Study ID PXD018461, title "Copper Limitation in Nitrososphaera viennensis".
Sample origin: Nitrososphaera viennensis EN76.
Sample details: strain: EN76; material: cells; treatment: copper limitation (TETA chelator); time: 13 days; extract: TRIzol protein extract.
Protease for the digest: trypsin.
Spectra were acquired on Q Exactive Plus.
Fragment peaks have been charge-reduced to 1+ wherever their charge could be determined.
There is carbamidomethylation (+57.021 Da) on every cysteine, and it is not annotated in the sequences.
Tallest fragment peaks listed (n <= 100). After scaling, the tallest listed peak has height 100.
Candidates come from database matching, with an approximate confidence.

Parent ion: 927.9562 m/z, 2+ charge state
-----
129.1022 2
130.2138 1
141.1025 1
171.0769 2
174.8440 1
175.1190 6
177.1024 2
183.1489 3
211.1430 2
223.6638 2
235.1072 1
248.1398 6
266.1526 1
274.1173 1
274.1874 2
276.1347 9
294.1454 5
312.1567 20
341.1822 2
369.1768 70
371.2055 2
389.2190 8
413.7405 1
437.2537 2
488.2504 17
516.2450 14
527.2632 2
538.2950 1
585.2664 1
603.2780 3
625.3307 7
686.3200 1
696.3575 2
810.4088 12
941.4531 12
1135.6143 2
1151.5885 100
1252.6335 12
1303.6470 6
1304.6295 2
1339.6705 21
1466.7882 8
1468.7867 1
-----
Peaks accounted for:
  171.08 a2
  175.12 y1
  183.15 int. PL-CO
  211.14 int. PL
  235.11 int. FS
  274.19 y2
  294.15 b3-H2O
  312.16 b3
  341.18 a4
  369.18 b4
  437.25 y3
  488.25 a5
  516.25 b5
  527.26 int. PLMNA
  538.30 y4
  585.27 b6-H2O
  603.28 b6
  625.33 y5
  686.32 b7-H2O
  810.41 y7
  941.45 y8
  1151.59 y10
  1252.63 y11
  1339.67 y12
Peptide matches:
1. [-17.0265]-QSLGFSTPLMNASTYVR | 0.99
Formula: C82H127N21O26S | Theoretical neutral mass: 1853.8982 Da | Bonds covered: 12 of 16 | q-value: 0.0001 | Source protein: DNA-directed RNA polymerase subunit beta (rpoB, A0A060HG39) | Species: Nitrososphaera viennensis